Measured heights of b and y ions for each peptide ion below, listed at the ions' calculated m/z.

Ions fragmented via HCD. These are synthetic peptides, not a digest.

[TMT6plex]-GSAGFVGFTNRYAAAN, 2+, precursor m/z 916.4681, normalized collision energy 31
133.0608: 10 <y1>
204.0979: 9 <y2>
275.1350: 5 <y3>
287.1917: 25 <b1>
374.2237: 31 <b2>
445.2608: 42 <b3>
502.2823: 22 <b4>
649.3507: 63 <b5>
662.3540: 52 <b11++>
665.3365: 6 <y6>
743.8857: 14 <b12++>
748.4191: 68 <b6>
779.4042: 50 <b13++>
805.4406: 26 <b7>
814.9228: 63 <b14++>
850.4413: 100 <b15++>
880.4272: 11 <y8>
952.5090: 31 <b8>
1027.4956: 6 <y9>
1053.5566: 12 <b9>
1084.5171: 24 <y10>
1167.5996: 10 <b10>
1183.5854: 13 <y11>
1387.6753: 7 <y13>
1545.7445: 4 <y15>

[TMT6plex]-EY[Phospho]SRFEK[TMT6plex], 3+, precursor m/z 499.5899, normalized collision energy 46
359.2128: 75 <b1>
376.2757: 100 <y1>
404.7476: 5 <y4++>
423.1914: 22 <b4++>
448.2636: 6 <y5++>
496.7256: 3 <b5++>
505.3183: 68 <y2>
561.2469: 12 <b6++>
569.7784: 16 <y6++>
602.2424: 32 <b2>
652.3867: 41 <y3>
689.2745: 19 <b3>

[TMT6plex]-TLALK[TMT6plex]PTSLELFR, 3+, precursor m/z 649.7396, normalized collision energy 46
175.1190: 100 <y1>
322.1874: 15 <y2>
331.2179: 72 <b1>
339.2027: 3 <y5++>
435.2714: 42 <y3>
444.3019: 64 <b2>
493.3441: 71 <b5++>
515.3391: 93 <b3>
564.3140: 9 <y4>
592.3943: 16 <b7++>
628.4232: 41 <b4>
635.9104: 39 <b8++>
660.3979: 6 <y9++>
677.3981: 8 <y5>
692.4524: 13 <b9++>
716.9399: 3 <y10++>
752.4584: 5 <y11++>
756.9737: 17 <b10++>
764.4301: 14 <y6>
809.0005: 3 <y12++>
865.4778: 10 <y7>
887.0499: 2 <b12++>
962.5306: 67 <y8>
985.6810: 3 <b5>
1319.7885: 4 <y9>
1432.8726: 3 <y10>
1503.9097: 2 <y11>

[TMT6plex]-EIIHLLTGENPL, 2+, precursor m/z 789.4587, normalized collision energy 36
229.1547: 100 <y2>
343.1976: 8 <y3>
359.2128: 17 <b1>
472.2969: 35 <b2>
474.8076: 21 <b6++>
525.3315: 8 <b7++>
553.8422: 14 <b8++>
585.3809: 76 <b3>
618.3635: 17 <b9++>
675.3849: 8 <b10++>
722.4398: 61 <b4>
835.5239: 28 <b5>
948.6080: 13 <b6>
1049.6556: 1 <b7>
1106.6771: 1 <b8>
1235.7197: 3 <b9>
1349.7626: 4 <b10>

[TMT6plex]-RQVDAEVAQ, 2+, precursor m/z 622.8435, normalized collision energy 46
147.0764: 38 <y1>
218.1135: 14 <y2>
364.7163: 100 <b4++>
386.2713: 12 <b1>
400.2348: 13 <b5++>
464.7561: 43 <b6++>
514.3299: 3 <b2>
613.3983: 5 <b3>
728.4252: 66 <b4>
799.4623: 18 <b5>
928.5049: 42 <b6>
1027.5734: 3 <b7>

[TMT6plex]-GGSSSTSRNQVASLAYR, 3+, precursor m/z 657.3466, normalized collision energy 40
175.1190: 100 <y1>
287.1917: 6 <b1>
338.1823: 12 <y2>
344.2131: 5 <b2>
409.2194: 16 <y3>
431.2452: 12 <b3>
475.2487: 16 <b8++>
518.2772: 27 <b4>
522.3035: 11 <y4>
532.2701: 10 <b9++>
589.3254: 3 <y10++>
596.2994: 33 <b10++>
605.3092: 29 <b5>
609.3355: 29 <y5>
632.8415: 7 <y11++>
645.8336: 21 <b11++>
680.3726: 70 <y6>
681.3522: 44 <b12++>
683.3653: 4 <y12++>
706.3569: 24 <b6>
724.8682: 83 <b13++>
726.8813: 3 <y13++>
770.3973: 4 <y14++>
779.4410: 36 <y7>
781.4102: 42 <b14++>
793.3889: 15 <b7>
813.9133: 3 <y15++>
816.9288: 35 <b15++>
842.4241: 7 <y16++>
898.4604: 25 <b16++>
949.4901: 2 <b8>
1021.5425: 34 <y9>
1063.5330: 3 <b9>
1191.5916: 1 <b10>
1361.6970: 1 <b12>
1448.7291: 4 <b13>

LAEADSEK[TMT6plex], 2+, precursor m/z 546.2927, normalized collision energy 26
185.1284: 76 <b2>
314.1711: 51 <b3>
376.2757: 72 <y1>
385.2082: 24 <b4>
454.2321: 32 <y6++>
489.7507: 18 <y7++>
500.2351: 21 <b5>
505.3183: 57 <y2>
587.2672: 6 <b6>
592.3503: 78 <y3>
707.3773: 100 <y4>
778.4144: 77 <y5>
907.4570: 35 <y6>
978.4941: 11 <y7>

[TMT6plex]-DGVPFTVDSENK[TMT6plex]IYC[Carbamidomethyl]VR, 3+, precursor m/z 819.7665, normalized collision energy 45
175.1190: 34 <y1>
274.1874: 8 <y2>
345.1971: 59 <b1>
402.2186: 100 <b2>
434.2180: 7 <y3>
501.2870: 82 <b3>
591.3367: 2 <y7++>
597.2814: 8 <y4>
598.3398: 4 <b4>
699.3741: 6 <y9++>
710.3654: 5 <y5>
745.4082: 10 <b5>
846.4559: 3 <b6>
874.4670: 1 <b12++>
1067.6233: 1 <y6>
1147.5833: 1 <b9>
1181.6663: 2 <y7>
1397.7408: 3 <y9>
1512.7678: 1 <y10>

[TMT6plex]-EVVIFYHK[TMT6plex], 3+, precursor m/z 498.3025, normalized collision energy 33
257.1710: 93 <y2++>
338.7026: 28 <y3++>
359.2128: 10 <b1>
376.2757: 89 <y1>
412.2368: 14 <y4++>
458.2812: 31 <b2>
468.7789: 3 <y5++>
513.3347: 100 <y2>
557.3496: 92 <b3>
559.3158: 2 <b7++>
670.4337: 89 <b4>
676.3979: 33 <y3>
817.5021: 51 <b5>
823.4664: 15 <y4>
936.5505: 3 <y5>
980.5654: 12 <b6>

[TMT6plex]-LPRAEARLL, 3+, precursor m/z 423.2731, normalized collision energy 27
132.1019: 29 <y1>
245.1860: 13 <y2>
298.7077: 56 <b3++>
343.2543: 100 <b1>
398.7476: 52 <b5++>
434.2661: 21 <b6++>
463.2825: 9 <y8++>
472.3242: 70 <y4>
601.3668: 33 <y5>
672.4039: 49 <y6>

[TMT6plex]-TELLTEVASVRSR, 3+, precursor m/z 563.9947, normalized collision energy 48
175.1190: 20 <y1>
259.1639: 1 <y4++>
262.1510: 12 <y2>
302.6799: 3 <y5++>
331.2179: 17 <b1>
338.1985: 5 <y6++>
387.7327: 11 <y7++>
418.2521: 2 <y3>
460.2605: 100 <b2>
502.7778: 2 <y9++>
517.3205: 2 <y4>
559.3198: 2 <y10++>
573.3445: 68 <b3>
604.3525: 4 <y5>
615.8619: 2 <y11++>
675.3896: 7 <y6>
686.4286: 23 <b4>
758.4326: 3 <b12++>
774.4581: 3 <y7>
787.4763: 7 <b5>
903.5007: 2 <y8>
916.5189: 5 <b6>
1004.5483: 2 <y9>

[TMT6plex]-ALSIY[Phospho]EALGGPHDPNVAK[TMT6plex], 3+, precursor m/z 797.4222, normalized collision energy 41
301.2073: 44 <b1>
376.2757: 52 <y1>
414.2914: 40 <b2>
447.3128: 51 <y2>
501.3234: 36 <b3>
505.2850: 6 <y7++>
546.3813: 18 <y3>
553.8114: 3 <y8++>
582.3221: 2 <y9++>
610.8329: 3 <y10++>
614.4075: 38 <b4>
660.4242: 12 <y4>
667.3749: 1 <y11++>
702.8935: 1 <y12++>
757.4769: 100 <y5>
759.8814: 2 <b12++>
817.3948: 5 <b13++>
857.4371: 12 <b5>
872.5039: 13 <y6>
986.4797: 21 <b6>
1009.5628: 2 <y7>
1057.5168: 21 <b7>
1106.6156: 1 <y8>
1170.6010: 5 <b8>
1220.6584: 1 <y10>
1227.6223: 5 <b9>
1284.6438: 7 <b10>

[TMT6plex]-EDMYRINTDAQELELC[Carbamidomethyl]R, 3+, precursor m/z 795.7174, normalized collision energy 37
175.1190: 51 <y1>
335.1496: 8 <y2>
359.2128: 14 <b1>
448.2337: 32 <y3>
462.7260: 15 <b5++>
474.2397: 47 <b2>
577.2762: 12 <y4>
605.2802: 27 <b3>
626.8133: 10 <b8++>
684.3268: 100 <b9++>
690.3604: 32 <y5>
719.8453: 20 <b10++>
783.8746: 29 <b11++>
819.4029: 15 <y6>
848.3959: 71 <b12++>
904.9379: 27 <b13++>
947.4615: 17 <y7>
956.4562: 37 <y15++>
969.4592: 39 <b14++>
1013.9697: 10 <y16++>
1018.4986: 59 <y8>
1106.0166: 8 <b16++>
1133.5255: 10 <y9>
1234.5732: 8 <y10>
1348.6162: 7 <y11>